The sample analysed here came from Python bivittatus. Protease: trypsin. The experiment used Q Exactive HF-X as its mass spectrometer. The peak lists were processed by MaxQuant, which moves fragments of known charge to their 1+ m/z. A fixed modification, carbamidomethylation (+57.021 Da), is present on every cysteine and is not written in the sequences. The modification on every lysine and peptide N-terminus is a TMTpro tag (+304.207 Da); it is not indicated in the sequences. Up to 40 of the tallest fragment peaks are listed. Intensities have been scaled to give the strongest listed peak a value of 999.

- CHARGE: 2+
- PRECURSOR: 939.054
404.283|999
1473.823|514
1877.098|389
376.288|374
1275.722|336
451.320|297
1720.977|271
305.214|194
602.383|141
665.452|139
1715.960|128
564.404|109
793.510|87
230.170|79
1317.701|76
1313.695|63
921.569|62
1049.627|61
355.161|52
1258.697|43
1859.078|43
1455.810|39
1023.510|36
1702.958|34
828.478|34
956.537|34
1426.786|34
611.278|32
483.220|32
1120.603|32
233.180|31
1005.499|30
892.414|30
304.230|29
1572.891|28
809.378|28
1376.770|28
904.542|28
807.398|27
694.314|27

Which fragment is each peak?
451.320 (y1 +K) | 564.404 (y2 +I) | 665.452 (y3 +T) | 793.510 (y4 +Q) | 921.569 (y5 +Q) | 1049.627 (y6 +Q) | 1275.722 (y8 +PE) | 1376.770 (y9 +T) | 1473.823 (y10 +P) | 404.283 (b1 +V) | 602.383 (b3 +PT) | 828.478 (b5 +PE) | 956.537 (b6 +Q) | 1313.695 (b9 +QQT) | 1426.786 (b10 +I) | 904.542 (y5-NH3) | 1258.697 (y8-NH3) | 1455.810 (y10-H2O) | 376.288 (a1) | 1877.098 (precursor) | 355.161 (PEQ internal) | 483.220 (PEQQ internal) | 611.278 (PEQQQ internal) | 305.214 (whole tag)

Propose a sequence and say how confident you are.
#1 VPTPEQQQTIK, very high, 99%